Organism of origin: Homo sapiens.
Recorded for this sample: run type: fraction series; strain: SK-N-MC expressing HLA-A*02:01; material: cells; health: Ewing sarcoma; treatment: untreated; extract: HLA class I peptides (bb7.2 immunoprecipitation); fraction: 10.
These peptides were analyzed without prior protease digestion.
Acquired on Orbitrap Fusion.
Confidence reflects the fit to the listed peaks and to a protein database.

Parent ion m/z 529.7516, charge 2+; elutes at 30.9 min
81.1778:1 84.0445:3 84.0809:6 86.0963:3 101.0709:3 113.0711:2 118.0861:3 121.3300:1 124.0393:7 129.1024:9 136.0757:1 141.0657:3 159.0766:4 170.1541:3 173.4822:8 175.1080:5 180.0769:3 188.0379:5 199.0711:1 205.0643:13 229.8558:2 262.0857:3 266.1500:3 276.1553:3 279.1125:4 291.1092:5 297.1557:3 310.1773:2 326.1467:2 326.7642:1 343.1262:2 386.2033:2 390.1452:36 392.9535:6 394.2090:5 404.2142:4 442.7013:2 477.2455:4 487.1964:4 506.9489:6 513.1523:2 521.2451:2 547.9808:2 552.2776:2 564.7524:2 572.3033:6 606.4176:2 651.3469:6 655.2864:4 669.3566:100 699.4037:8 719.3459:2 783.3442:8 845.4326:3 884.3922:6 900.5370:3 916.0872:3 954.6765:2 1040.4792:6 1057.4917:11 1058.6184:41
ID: GM(ox)GQPPAQTGV, very high, 99%
Calculated monoisotopic mass: 1057.4862 Da
Matched intensity: 58%
Cleavages seen: 8 of 10
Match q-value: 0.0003
Species: Homo sapiens
Precursor neutral mass: 1057.489 Da
Order not shown by the fragments: G1-M2, P6-A7
Matched peaks: {"118.0861": "y1", "175.1080": "y2", "276.1553": "y3", "404.2142": "y4", "572.3033": "y6", "669.3566": "y7", "205.0643": "b2", "262.0857": "b3", "390.1452": "b4", "487.1964": "b5", "655.2864": "b7", "783.3442": "b8", "884.3922": "b9", "386.2033": "y4-H2O", "651.3469": "y7-H2O", "141.0657": "b2-CH4SO", "326.1467": "b4-CH4SO", "719.3459": "b8-CH4SO", "159.0766": "internal TG", "266.1500": "internal PPA", "297.1557": "internal PAQ", "394.2090": "internal QPPA", "552.2776": "internal PPAQTG", "84.0445": "imm. Q-NH3", "101.0709": "imm. Q"}